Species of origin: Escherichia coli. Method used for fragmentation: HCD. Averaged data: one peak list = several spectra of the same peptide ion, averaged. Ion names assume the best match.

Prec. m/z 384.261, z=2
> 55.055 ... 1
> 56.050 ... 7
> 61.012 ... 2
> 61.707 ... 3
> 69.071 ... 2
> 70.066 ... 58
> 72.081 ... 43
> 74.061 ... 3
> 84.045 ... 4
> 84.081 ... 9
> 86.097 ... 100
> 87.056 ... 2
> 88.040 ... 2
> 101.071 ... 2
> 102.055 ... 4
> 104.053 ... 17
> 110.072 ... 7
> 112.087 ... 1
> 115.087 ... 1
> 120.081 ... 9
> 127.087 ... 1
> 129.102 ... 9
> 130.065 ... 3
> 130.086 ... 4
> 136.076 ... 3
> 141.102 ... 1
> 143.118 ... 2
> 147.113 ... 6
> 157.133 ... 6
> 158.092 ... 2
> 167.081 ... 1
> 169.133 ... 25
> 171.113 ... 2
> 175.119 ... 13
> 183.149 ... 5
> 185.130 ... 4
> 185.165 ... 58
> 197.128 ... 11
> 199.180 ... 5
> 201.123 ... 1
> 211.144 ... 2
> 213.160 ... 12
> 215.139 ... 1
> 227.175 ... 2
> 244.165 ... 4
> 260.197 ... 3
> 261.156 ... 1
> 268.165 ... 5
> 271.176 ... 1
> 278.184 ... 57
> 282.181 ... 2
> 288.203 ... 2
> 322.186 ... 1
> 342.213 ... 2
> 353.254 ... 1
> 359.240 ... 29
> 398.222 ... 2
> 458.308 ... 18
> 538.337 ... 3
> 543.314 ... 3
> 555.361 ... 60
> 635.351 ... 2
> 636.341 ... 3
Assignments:
y1 +R 175.119
y2 +I 288.203
y3 +A 359.240
y4 +V 458.308
y5 +P 555.361
y5^2+ 278.184
b2 +VI 213.160
y1-17 158.092
y2-17 271.176
y3-17 342.213
y5-17 538.337
a2 185.165
int(VA-28) 143.118
int(AI-28) 157.133
int(PV-28) 169.133
int(VA) 171.113
int(IP-28) 183.149
int(AI) 185.130
int(PV) 197.128
int(IP) 211.144
int(PVA) 268.165
imm. P 70.066
imm. V 72.081
imm. L/I 86.097
imm. R-17 112.087
ID: VIPVAIR - 99%
Calculated monoisotopic mass: 766.5065 Da
Share of listed intensity explained: 80%
Residues the ladder does not order: V1-I2